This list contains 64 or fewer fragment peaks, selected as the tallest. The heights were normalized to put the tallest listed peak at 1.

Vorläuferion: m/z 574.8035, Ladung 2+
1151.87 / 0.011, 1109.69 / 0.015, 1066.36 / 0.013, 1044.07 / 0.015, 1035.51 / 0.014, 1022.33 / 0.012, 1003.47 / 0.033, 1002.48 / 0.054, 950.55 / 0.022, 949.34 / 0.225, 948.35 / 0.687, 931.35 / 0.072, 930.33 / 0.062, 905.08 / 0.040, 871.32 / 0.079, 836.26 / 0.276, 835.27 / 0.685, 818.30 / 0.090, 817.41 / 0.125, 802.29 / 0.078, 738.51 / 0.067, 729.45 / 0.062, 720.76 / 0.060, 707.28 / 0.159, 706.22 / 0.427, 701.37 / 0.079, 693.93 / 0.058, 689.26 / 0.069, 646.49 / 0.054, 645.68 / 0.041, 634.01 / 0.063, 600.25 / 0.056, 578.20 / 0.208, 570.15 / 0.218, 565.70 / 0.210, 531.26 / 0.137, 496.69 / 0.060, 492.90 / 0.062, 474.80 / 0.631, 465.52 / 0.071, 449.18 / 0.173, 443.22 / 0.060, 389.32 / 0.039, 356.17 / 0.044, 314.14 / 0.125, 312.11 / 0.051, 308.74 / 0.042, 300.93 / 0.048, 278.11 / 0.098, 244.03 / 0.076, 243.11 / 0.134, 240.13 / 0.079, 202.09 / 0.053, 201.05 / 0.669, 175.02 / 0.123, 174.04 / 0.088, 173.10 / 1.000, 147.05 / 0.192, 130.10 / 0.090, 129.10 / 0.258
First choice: SLIEKEGNMK
Reliability: confident, 99%
Alternatives: n/a
Formula: C48H85N13O17S; Matched intensity: 77%; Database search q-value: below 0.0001; Precursor neutral mass: 1147.592 Da; Residues whose order the peaks leave open: G7-N8
What each peak is:
129.10 y1-H2O
147.05 y1
173.10 a2
201.05 b2
278.11 y2
314.14 b3
443.22 b4
449.18 y4
474.80 y8^2
531.26 y9^2
565.70 p-H2O^2
578.20 y5
689.26 y6-NH3
706.22 y6
707.28 y6 isotope
729.45 a7
817.41 y7-H2O
835.27 y7
836.26 y7 isotope
871.32 b8
930.33 y8-H2O
931.35 y8-NH3
948.35 y8
949.34 y8 isotope
1002.48 b9
1003.47 b9 isotope

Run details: Proteolysis was carried out with trypsin. The measurements used Orbitrap Fusion as the mass spectrometer and HCD for fragmentation. The fragment scans are low resolution (about ±0.5 m/z).